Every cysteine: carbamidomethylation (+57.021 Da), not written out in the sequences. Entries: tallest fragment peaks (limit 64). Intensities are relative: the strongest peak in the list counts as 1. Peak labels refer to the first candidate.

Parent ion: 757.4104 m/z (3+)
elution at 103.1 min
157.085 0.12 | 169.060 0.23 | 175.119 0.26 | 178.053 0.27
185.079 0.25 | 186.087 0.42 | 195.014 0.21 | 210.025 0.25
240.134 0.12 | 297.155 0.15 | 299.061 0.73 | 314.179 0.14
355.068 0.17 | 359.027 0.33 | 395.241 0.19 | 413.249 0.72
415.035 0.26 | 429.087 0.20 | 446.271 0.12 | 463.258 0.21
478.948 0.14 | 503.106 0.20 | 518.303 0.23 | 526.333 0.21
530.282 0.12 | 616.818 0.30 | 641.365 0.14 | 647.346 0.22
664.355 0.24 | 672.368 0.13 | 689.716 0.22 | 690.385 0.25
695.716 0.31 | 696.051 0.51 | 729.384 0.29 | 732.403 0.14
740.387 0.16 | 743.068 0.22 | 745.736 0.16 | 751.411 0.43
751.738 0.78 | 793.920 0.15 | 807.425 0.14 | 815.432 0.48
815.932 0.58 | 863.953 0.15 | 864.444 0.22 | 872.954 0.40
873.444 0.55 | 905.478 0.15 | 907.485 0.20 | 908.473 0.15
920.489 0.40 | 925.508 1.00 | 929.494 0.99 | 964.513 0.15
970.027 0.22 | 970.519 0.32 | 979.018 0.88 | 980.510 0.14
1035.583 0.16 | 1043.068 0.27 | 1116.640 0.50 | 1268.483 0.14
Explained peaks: none made
Top hit: not identified

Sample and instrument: The study covers Homo sapiens and Mus musculus. The peptides come from proteins digested with trypsin. Instrument for these spectra: Q Exactive.